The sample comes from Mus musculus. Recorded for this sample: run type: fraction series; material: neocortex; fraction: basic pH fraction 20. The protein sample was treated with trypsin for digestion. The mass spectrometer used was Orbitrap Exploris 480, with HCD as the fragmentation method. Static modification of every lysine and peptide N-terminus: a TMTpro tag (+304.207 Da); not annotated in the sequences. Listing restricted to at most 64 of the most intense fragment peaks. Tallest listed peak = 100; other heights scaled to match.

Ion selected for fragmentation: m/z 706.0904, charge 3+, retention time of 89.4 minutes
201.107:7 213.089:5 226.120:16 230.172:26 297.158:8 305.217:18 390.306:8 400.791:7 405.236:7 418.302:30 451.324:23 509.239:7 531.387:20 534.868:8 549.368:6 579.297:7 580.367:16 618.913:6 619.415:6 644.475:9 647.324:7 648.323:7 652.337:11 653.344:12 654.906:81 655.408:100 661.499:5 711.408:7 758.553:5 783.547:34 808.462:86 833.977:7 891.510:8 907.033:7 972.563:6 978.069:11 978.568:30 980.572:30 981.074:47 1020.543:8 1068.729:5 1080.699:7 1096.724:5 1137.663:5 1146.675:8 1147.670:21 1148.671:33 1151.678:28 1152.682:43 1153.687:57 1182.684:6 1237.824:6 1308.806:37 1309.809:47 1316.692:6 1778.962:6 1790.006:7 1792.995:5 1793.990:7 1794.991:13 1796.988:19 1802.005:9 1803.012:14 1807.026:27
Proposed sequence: LILRPQAPDPMEK
Certainty: 99%
Precursor error: +5.8 ppm | Share of listed intensity explained: 48% | Precursor neutral mass: 2115.249 Da
What each peak is:
m/z 297.158: internal-PQA
m/z 305.217: tag ion
m/z 390.306: a1
m/z 400.791: b4++
m/z 418.302: b1
m/z 451.324: y1
m/z 509.239: internal-PQAPD
m/z 531.387: b2
m/z 580.367: y2
m/z 644.475: b3
m/z 654.906: b9++
m/z 655.408: b9++ isotope
m/z 711.408: y3
m/z 783.547: b4-NH3
m/z 808.462: y4
m/z 1020.543: y6
m/z 1068.729: a7
m/z 1096.724: b7
m/z 1308.806: b9
m/z 1309.809: b9 isotope
m/z 1316.692: y9